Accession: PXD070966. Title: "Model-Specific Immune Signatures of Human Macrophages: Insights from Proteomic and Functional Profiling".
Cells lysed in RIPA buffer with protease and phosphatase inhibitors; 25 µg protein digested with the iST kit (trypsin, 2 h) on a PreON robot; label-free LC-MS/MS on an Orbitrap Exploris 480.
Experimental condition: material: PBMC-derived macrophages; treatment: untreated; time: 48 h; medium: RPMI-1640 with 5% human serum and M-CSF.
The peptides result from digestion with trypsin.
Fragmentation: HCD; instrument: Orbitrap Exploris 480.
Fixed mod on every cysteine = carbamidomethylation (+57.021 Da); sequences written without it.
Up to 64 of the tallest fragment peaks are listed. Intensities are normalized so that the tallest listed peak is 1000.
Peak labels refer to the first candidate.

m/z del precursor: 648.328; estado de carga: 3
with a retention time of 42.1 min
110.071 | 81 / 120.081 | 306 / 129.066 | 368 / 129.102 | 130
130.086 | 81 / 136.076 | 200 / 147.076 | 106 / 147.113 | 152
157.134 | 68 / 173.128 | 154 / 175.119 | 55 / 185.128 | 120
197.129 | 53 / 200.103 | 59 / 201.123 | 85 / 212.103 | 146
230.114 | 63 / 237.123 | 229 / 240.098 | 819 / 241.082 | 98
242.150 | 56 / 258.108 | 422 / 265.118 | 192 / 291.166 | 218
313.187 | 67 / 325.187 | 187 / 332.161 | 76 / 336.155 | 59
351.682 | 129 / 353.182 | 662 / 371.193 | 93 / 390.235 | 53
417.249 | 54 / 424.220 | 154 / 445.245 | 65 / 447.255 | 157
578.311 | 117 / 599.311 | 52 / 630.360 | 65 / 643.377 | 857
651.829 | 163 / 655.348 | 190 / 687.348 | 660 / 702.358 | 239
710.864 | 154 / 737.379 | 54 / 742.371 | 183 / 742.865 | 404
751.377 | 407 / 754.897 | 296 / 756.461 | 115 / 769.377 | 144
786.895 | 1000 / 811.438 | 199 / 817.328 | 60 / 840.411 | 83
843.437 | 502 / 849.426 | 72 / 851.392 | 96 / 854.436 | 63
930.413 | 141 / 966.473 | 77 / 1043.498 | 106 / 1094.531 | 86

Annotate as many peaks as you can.
  147.113 y1+
  291.166 y3+
  390.235 y4+
  447.255 y5+
  643.377 y7+
  756.461 y8+
  578.311 y11++
  651.829 y12++
  687.348 y13++
  751.377 y14++
  786.895 y15++
  843.437 y16++
  258.108 b2+
  371.193 b3+
  129.102 y1-H2O+
  130.086 y1-NH3+
  313.187 y7-H2O++
  655.348 y13-CH4SO++
  742.371 y14-H2O++
  742.865 y14-NH3++
  754.897 y15-CH4SO++
  811.438 y16-CH4SO++
  240.098 b2-H2O+
  241.082 b2-NH3+
  353.182 b3-H2O+
  424.220 b4-H2O+
  230.114 a2+
  157.134 internal LA-CO
  185.128 internal LA
  197.129 internal PV
  200.103 internal AQ
  242.150 internal QL
  110.071 imm. H
  120.081 imm. F

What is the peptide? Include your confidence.
EQLAQAM(ox)FDHIPVGVGSK [almost certain, 99%]